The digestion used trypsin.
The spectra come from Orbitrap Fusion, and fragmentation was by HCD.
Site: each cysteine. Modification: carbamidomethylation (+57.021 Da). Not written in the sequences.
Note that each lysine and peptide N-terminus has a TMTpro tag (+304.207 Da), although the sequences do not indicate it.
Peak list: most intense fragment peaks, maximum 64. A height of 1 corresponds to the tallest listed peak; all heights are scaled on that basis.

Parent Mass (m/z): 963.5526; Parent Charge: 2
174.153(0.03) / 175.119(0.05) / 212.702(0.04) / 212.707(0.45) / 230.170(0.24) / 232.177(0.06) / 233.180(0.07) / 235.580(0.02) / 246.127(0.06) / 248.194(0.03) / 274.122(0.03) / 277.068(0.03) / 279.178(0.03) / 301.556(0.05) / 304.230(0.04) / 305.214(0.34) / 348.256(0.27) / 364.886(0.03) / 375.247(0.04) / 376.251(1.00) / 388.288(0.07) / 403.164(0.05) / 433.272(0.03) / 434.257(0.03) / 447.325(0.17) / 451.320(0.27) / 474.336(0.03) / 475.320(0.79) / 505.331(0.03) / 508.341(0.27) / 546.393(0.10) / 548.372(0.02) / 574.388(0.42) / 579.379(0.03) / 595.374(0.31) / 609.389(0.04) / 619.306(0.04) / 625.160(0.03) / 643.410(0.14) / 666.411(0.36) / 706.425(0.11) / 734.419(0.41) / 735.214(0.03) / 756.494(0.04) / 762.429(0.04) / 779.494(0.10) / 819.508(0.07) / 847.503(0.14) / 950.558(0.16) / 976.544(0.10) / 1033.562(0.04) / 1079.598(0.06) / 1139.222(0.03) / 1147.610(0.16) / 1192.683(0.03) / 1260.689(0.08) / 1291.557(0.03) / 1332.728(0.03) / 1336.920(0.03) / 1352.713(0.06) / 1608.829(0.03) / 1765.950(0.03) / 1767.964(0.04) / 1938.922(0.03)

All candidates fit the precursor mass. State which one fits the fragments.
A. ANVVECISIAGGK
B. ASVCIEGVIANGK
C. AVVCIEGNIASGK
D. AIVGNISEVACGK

Option C. The counts of b and y ions that match are 3 for A, 3 for B, 18 for C and 3 for D.

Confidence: very high, 99%
Interpreted peaks:
246.127  CI-28 internal
274.122  CI internal
305.214  tag ion
348.256  a1
376.251  b1
403.164  CIE internal
447.325  a2
451.320  y1
475.320  b2
508.341  y2
546.393  a3
574.388  b3
595.374  y3
666.411  y4
706.425  a4
734.419  b4
779.494  y5
819.508  a5
847.503  b5
950.558  y7
976.544  b6
1033.562  b7
1079.598  y8
1147.610  b8
1192.683  y9
1260.689  b9
1352.713  y10